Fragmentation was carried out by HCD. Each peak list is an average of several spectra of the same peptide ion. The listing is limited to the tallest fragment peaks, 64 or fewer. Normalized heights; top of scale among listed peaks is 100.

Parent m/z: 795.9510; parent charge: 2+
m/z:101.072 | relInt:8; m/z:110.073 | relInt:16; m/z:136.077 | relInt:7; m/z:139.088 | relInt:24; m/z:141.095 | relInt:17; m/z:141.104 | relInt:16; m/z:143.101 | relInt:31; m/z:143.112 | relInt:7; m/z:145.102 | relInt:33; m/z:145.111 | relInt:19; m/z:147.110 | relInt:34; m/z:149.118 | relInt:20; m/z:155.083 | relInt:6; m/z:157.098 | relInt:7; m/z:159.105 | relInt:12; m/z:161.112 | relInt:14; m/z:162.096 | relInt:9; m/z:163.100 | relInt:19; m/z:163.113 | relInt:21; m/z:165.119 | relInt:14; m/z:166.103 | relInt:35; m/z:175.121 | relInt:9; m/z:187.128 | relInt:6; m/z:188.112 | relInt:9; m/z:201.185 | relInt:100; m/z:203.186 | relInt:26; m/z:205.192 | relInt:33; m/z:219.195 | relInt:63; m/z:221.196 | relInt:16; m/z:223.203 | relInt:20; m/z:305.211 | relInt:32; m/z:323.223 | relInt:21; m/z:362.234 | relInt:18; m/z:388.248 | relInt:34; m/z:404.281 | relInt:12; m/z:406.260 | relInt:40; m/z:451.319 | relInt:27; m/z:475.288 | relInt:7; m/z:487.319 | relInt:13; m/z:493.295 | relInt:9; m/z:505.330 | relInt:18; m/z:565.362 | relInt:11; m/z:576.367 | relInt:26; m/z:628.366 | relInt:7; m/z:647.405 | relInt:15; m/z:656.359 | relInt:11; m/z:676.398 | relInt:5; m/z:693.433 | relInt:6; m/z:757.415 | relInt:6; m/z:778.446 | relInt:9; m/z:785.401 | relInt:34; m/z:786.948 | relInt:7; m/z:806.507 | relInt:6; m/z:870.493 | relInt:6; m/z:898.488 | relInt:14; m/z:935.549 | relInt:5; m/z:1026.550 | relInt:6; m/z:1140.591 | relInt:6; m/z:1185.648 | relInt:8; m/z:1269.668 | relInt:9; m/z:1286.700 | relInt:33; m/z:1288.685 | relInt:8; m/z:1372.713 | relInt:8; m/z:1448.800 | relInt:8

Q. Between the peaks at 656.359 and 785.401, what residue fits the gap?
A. Gap 129.042: glutamate (E), residue mass 129.043.

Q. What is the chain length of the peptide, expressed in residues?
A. Residues: 8.

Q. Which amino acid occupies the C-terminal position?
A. K (lysine).

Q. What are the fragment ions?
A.
451.32 y1 +K(itraq8)
565.36 y2 +N
806.51 y4 +IQ
935.55 y5 +E
1185.65 y7 +SY
406.26 b1 +(itraq8)-T
493.30 b2 +S
656.36 b3 +Y
785.40 b4 +E
898.49 b5 +I
1026.55 b6 +Q
1140.59 b7 +N
676.40 y3-NH3
475.29 b2-H2O
628.37 a3
757.42 a4
870.49 a5
786.95 prec-H2O++
101.07 imm. Q
136.08 imm. Y
305.21 tag ion

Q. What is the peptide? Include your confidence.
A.
1. (itraq8)-TSYEIQNK(itraq8) (secure)

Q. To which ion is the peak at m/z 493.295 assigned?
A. The m/z 493.295 peak is b2, meaning the first 2 residues (TS), charge 1+.

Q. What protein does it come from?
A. Lipopolysaccharide export system protein LptC (lptC, P0ADV9), residues 180 to 187.